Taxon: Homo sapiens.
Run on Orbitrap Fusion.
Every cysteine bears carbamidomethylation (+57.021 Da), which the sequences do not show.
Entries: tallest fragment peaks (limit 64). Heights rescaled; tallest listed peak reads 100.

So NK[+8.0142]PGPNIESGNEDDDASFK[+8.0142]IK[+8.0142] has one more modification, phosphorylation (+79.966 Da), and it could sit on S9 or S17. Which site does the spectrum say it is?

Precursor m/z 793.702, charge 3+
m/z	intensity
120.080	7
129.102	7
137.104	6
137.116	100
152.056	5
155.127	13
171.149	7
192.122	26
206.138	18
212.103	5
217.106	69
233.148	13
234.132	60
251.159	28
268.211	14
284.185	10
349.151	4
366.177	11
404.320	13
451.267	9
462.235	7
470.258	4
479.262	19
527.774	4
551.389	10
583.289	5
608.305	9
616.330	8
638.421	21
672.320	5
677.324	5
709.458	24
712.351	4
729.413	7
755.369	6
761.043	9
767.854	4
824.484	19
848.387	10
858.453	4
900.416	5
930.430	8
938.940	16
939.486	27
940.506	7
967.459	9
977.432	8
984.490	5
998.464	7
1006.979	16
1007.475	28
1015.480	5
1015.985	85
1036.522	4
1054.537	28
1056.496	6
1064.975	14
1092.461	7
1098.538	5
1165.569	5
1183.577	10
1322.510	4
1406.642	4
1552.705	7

Fits S9, not S17: y5 at 638.421, y6 at 709.458 and y9 at 1054.537. The answer is S9, corresponding to NK[+8.0142]PGPNIES[+79.9663]GNEDDDASFK[+8.0142]IK[+8.0142].

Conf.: 0.99
Fragment ions: 155.127 y1; 268.211 y2; 404.320 y3; 551.389 y4; 638.421 y5; 709.458 y6; 824.484 y7; 470.258 y8^2+; 1054.537 y9; 527.774 y9^2+; 1183.577 y10; 1064.975 y19^2+; 251.159 b2; 616.330 b6; 729.413 b7; 858.453 b8; 137.116 y1-H2O; 1036.522 y9-H2O; 1165.569 y10-H2O; 583.289 y10-H2O^2+; 1552.705 y14-H3PO4; 938.940 y17-H3PO4^2+; 967.459 y18-H3PO4^2+; 1015.985 y19-H3PO4^2+; 233.148 b2-H2O; 234.132 b2-NH3; 984.490 b10-H3PO4; 1098.538 b11-H3PO4; 761.043 precursor-H3PO4^3+; 212.103 int PN; 284.185 int FK[+8.0142]; 366.177 int PGPN; 479.262 int PGPNI; 608.305 int PGPNIE; 120.080 immonium F